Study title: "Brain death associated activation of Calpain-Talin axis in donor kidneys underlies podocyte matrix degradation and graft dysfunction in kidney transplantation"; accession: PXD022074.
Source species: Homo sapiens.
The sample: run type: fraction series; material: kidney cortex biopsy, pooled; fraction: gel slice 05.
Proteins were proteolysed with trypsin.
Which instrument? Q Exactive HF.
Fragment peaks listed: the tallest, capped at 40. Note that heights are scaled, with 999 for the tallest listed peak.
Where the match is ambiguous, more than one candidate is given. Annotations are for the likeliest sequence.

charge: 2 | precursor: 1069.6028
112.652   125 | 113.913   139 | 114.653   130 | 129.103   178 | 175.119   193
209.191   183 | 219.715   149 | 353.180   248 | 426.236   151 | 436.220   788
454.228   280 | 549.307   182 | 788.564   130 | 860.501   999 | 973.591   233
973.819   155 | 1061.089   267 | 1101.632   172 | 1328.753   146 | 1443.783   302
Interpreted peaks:
175.12,y1 +R
860.50,y7
973.59,y8 +L
1101.63,y9 +Q
1328.75,y11 +NL
1443.78,y12 +D
353.18,b3 +[Gln->pyro-Glu]-QLQ
454.23,b4 +T
436.22,b4-H2O
549.31,b5-H2O
426.24,a4
1061.09,precursor-NH3²⁺
Call: [Gln->pyro-Glu]-QLQTLKDNLQLPLQFLSR, 90%
Modifications: cyclisation to pyroglutamate on the N-terminus
Molecular formula: C97H160N26O28
Precursor error: +0.7 ppm
Intensity explained: 77%
Bonds covered: 8 of 17
Protein: NPC intracellular cholesterol transporter 1 (NPC1, O15118)
Position in protein: 79-96
Organism: Homo sapiens
Precursor neutral mass: 2137.191 Da
Stretches of unproven order: Q1-Q3, L5-K6, N8-L9, P12-S17